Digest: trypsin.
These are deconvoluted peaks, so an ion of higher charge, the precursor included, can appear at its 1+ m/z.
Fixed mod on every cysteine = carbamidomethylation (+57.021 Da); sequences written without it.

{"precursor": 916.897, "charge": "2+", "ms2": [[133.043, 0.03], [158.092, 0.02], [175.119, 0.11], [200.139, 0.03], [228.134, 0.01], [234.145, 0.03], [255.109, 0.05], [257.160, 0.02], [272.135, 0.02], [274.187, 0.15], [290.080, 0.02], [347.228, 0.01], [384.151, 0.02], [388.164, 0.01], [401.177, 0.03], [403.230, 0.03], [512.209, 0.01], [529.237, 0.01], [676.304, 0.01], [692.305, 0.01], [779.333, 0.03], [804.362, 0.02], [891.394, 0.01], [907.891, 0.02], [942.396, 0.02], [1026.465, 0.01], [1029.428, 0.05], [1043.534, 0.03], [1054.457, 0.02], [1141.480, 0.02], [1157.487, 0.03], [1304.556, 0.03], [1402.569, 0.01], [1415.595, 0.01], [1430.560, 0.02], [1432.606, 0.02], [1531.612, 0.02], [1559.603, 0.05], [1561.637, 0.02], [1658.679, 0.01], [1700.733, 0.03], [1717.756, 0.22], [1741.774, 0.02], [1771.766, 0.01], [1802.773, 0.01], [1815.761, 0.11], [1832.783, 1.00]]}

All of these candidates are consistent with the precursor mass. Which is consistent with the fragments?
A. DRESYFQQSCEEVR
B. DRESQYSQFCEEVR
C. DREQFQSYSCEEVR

Option C, DREQFQSYSCEEVR. Matches (b and y ions) = 15 for A, 15 for B and 22 for C.

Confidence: 0.99
Peaks accounted for:
  1832.783 precursor
  1717.756 y13
  274.187 y2
  175.119 y1
  1559.603 b12
  1029.428 y8
  255.109 b2-NH3
  1700.733 y13-NH3
  1157.487 y9
  1304.556 y10
  403.230 y3
  779.333 y6
  401.177 b3
  133.043 immonium C(cam)
  1531.612 a12
  942.396 y7
  384.151 b3-NH3
  1430.560 b11
  804.362 b6
  907.891 precursor-H2O 2+
  158.092 y1-NH3
  1141.480 b9
  272.135 b2
  257.160 y2-NH3
  1054.457 b8
  1432.606 y11
  290.080 CE internal
  512.209 b4-NH3
  1402.569 a11
  891.394 b7
  1026.465 a8
  676.304 b5
  692.305 y5
  1658.679 b13
  529.237 b4
  1415.595 y11-NH3